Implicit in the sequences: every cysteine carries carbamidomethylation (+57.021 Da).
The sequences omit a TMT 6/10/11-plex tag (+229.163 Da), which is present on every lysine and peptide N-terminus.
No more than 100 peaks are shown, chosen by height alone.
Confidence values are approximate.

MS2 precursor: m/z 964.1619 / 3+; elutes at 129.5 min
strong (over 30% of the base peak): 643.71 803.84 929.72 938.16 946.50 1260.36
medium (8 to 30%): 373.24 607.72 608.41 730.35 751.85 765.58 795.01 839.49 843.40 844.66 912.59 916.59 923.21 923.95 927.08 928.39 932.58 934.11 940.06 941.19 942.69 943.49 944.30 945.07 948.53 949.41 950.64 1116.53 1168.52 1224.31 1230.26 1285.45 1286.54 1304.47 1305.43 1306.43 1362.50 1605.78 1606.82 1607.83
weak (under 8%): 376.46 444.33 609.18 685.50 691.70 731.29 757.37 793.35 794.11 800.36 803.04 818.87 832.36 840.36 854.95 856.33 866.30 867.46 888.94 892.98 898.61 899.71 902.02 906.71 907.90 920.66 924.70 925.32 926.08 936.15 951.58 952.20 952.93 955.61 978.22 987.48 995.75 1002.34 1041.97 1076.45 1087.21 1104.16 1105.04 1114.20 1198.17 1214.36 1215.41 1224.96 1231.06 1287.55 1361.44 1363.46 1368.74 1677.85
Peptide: LHHILQQDAPFGPEDYDQLAPTR (confidence 0.99)
Mods: only the fixed ones | Chemical formula: C127[13C]4H197N34[15N]O39 | Monoisotopic mass: 2889.4612 Da | Precursor error: +0.9 ppm | Bonds covered: 10 of 22
Peaks accounted for:
m/z 373.24: y3
m/z 444.33: y4
m/z 685.50: y6
m/z 800.36: y7
m/z 1304.47: y11
m/z 1605.78: y14
m/z 803.84: y14(2+)
m/z 730.35: b4
m/z 843.40: b5
m/z 607.72: b8(2+)
m/z 765.58: b11(2+)
m/z 794.11: b12(2+)
m/z 1224.31: b19(2+)
m/z 946.50: y8-NH3
m/z 643.71: b9(2+) or b15(3+)

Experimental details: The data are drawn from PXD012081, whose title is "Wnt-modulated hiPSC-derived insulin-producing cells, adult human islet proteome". Taxon: Homo sapiens. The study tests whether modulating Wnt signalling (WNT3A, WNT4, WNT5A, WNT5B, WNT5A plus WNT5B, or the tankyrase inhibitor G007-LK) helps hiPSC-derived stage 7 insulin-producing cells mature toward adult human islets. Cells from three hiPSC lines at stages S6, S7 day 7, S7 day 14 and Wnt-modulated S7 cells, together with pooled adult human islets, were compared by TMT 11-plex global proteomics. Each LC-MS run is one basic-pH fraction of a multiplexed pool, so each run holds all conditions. Experimental condition: run type: fraction series; material: hiPSC-derived pancreatic endocrine cells and adult pancreatic islets (mixed in TMT pool); extract: basic pH reversed-phase peptide fraction. Peptides were produced with trypsin as the protease. Spectra were acquired by CID fragmentation; the instrument was Orbitrap Fusion. Low-resolution MS/MS; allow 0.5 m/z on fragment masses.